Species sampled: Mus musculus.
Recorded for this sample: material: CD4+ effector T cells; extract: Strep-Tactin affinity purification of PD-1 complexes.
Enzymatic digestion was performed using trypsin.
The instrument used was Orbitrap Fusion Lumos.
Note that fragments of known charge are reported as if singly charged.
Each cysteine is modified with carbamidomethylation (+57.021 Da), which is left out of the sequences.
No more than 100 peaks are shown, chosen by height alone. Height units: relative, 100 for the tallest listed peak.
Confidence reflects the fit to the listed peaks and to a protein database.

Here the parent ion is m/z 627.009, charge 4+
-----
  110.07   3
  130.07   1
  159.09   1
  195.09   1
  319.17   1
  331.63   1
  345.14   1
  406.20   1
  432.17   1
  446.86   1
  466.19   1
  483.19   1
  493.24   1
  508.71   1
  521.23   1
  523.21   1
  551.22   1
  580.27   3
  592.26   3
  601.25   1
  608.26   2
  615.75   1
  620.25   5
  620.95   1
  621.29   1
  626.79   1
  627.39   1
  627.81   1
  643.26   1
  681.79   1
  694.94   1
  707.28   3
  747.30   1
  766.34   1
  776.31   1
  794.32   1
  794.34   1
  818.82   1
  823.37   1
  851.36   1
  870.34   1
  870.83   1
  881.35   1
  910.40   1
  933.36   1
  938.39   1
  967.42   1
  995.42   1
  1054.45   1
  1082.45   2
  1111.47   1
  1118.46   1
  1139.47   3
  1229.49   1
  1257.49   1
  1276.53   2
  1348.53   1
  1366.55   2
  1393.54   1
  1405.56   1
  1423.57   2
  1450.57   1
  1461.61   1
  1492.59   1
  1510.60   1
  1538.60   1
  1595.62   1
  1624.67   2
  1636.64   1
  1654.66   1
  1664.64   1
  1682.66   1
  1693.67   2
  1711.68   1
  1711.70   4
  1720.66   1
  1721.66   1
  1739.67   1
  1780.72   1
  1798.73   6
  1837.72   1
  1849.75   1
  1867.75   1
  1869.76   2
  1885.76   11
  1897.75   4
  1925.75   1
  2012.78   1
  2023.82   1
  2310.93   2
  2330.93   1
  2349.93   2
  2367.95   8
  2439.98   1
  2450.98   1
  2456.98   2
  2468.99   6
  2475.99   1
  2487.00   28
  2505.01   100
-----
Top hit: no confident match